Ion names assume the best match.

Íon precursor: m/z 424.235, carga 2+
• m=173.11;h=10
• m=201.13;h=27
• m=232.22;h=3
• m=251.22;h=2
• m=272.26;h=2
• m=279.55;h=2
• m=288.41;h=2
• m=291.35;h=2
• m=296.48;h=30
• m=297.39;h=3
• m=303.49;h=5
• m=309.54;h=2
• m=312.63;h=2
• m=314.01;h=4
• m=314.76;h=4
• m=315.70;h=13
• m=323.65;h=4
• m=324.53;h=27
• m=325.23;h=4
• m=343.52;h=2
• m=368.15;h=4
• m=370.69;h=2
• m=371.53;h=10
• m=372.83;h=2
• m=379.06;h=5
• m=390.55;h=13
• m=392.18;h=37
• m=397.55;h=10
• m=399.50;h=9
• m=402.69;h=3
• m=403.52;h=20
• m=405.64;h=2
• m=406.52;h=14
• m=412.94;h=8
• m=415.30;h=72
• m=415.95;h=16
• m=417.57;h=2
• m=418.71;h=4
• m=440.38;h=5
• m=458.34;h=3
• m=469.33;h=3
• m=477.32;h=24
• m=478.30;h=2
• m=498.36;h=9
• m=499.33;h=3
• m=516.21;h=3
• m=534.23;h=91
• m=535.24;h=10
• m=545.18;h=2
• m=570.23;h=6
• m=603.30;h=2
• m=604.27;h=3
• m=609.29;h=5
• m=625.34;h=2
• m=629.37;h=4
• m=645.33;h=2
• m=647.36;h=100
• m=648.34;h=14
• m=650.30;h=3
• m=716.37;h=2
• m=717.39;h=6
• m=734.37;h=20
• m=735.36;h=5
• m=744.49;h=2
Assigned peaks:
232.22 → y2 +GR
477.32 → y5 +SSA
534.23 → y6 +G
647.36 → y7 +I
324.53 → y7++
734.37 → y8 +S
201.13 → b2 +IS
458.34 → b5 +IGS
516.21 → y6-H2O
629.37 → y7-H2O
716.37 → y8-H2O
717.39 → y8-NH3
173.11 → a2
415.30 → parent-H2O++
478.30 → y5 M+1
535.24 → y6 M+1
648.34 → y7 M+1
735.36 → y8 M+1
Interpretation: ISIGSSAGR (confident, 99%)
Intensity explained: 59%; Organism: Bemisia tabaci; Neutral mass: 846.455 Da; Residues the ladder does not order: S6-A7, G8-R9

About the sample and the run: The sample derives from Bemisia tabaci. Sample details: material: whole adult insects; medium: cotton seedlings. The proteins underwent trypsin digestion. Acquired on LTQ Orbitrap Velos. Fragment m/z values are accurate only to about 0.5.